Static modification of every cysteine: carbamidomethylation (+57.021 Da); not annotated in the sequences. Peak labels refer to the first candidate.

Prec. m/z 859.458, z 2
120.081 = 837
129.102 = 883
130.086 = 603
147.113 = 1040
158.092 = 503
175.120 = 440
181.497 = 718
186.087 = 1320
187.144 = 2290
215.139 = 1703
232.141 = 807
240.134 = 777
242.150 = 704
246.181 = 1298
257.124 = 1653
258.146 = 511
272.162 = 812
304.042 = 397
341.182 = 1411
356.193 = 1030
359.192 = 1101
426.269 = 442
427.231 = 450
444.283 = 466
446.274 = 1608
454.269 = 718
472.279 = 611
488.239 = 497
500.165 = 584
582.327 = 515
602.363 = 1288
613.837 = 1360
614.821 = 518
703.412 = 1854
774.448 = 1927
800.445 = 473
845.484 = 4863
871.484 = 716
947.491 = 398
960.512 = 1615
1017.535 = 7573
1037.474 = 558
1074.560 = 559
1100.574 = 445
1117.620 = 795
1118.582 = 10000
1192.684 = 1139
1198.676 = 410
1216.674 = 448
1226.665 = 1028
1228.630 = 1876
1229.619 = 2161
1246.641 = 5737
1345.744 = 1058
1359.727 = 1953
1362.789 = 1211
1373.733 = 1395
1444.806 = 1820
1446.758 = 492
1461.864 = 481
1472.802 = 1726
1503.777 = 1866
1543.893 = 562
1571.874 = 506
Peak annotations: y1-NH3 at 158.092, y1 at 175.120, a2 at 187.144, b2 at 215.139, y2 at 232.141, int(LGS-H2O) at 240.134, int(LQ) at 242.150, int(LGS) at 258.146, b3 at 272.162, b4-H2O at 341.182, b4 at 359.192, a5 at 444.283, y4 at 446.274, b5-H2O at 454.269, b5 at 472.279, b6-H2O at 582.327, y6 at 602.363, y13-H2O^2+ at 614.821, y7 at 703.412, y8 at 774.448, y9 at 845.484, y10 at 960.512, y11 at 1017.535, y12-H2O at 1100.574, y12 at 1118.582, y13-H2O at 1228.630, y13-NH3 at 1229.619, y13 at 1246.641, y14 at 1359.727, y15 at 1446.758, y16 at 1503.777
Leading candidate: TLGSLQTGDAATGVTLGR
P(correct): 99%
Competing matches: n/a
Modified residues: none
Chemical formula: C71H124N22O27
Matched intensity: 68%
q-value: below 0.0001
Likely interfering peptide: NAAVAVYRPVNAFVVK [z=2] - y1 at 147.113, b2 at 186.087, y2 at 246.181, b3 at 257.124, b4 at 356.193, b5 at 427.231, y10 at 1192.684, b12 at 1226.665, y12 at 1362.789, b13 at 1373.733, y13 at 1461.864, b14 at 1472.802, b15 at 1571.874

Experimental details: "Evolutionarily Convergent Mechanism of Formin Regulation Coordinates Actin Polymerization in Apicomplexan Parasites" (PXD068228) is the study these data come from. The sample originates from Toxoplasma gondii ME49. Conditions of this sample: strain: ME49; extract: in-gel tryptic digest. The protease used was trypsin. Instrument of acquisition: Orbitrap Eclipse.